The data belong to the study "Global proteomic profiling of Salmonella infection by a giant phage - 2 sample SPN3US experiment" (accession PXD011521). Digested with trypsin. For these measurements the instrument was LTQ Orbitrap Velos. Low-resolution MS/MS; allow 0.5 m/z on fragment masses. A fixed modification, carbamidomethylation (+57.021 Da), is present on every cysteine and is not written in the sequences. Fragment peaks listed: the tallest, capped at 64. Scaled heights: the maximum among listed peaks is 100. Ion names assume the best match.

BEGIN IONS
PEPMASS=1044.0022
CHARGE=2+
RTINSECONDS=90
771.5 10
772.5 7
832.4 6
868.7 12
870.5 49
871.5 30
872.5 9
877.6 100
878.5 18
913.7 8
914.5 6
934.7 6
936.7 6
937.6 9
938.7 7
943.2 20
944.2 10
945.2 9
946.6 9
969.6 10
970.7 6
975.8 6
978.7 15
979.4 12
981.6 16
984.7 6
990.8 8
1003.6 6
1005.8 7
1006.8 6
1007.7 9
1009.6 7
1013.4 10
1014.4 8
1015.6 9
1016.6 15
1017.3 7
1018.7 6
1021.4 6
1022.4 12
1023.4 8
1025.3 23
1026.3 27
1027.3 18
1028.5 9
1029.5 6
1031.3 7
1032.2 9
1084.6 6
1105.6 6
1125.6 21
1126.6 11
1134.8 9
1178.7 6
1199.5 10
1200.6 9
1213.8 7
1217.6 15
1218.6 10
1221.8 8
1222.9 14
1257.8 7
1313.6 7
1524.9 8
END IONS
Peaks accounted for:
mz,ion
870.5,y8
969.6,y9
1084.6,y10
1313.6,y12
877.6,y16^2+
1003.6,b8
1217.6,b10
1199.5,y11 or b10-H2O
970.7,y9 M+1
1218.6,b10 M+1
Putative IDs:
* WFPLTENDDVPEGLLDAR 0.90
Mods: none | Calculated mass: 2086.0007 Da | Precursor mass error: -5.2 ppm | Explained intensity: 28% | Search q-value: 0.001 | Measured neutral mass: 2085.990 Da